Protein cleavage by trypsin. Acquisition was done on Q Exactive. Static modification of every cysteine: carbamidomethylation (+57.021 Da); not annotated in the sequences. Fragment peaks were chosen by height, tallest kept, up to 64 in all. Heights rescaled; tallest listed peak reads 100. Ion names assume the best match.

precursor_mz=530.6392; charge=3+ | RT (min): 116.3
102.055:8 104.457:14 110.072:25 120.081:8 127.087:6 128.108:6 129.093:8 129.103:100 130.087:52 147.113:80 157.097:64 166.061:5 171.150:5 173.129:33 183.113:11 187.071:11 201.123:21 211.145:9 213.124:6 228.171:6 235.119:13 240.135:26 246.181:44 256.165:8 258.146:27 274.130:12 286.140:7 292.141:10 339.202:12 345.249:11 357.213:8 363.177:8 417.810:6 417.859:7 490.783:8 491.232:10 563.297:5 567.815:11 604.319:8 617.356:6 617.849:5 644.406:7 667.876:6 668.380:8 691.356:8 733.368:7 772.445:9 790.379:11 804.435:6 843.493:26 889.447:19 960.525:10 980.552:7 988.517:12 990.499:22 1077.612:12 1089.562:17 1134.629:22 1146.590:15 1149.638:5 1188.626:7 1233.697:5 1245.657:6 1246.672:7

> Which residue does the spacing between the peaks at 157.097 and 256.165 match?
The distance between the peaks is 99.068, which fits the residue mass of valine (V), 99.068.

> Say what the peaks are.
147.113 (y1+), 246.181 (y2+), 345.249 (y3+), 173.129 (y3++), 644.406 (y6+), 843.493 (y8+), 980.552 (y9+), 490.783 (y9++), 1077.612 (y10+), 1134.629 (y11+), 567.815 (y11++), 1233.697 (y12+), 617.356 (y12++), 667.876 (y13++), 157.097 (b2+), 256.165 (b3+), 357.213 (b4+), 1245.657 (b13+), 130.087 (y1-NH3+), 339.202 (b4-H2O+), 129.103 (a2+), 228.171 (a3+), 183.113 (internal VT-H2O), 187.071 (internal GE), 201.123 (internal VT), 235.119 (internal PH), 240.135 (internal GVT-H2O), 258.146 (internal GVT), 286.140 (internal GEV), 292.141 (internal GPH), 363.177 (internal GPHA), 604.319 (internal PHAQIG), 102.055 (immonium E), 110.072 (immonium H), 668.380 (y13++ isotope)

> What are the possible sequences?
VGVTVGPHAQIGEVVK (firm)

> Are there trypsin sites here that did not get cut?
None.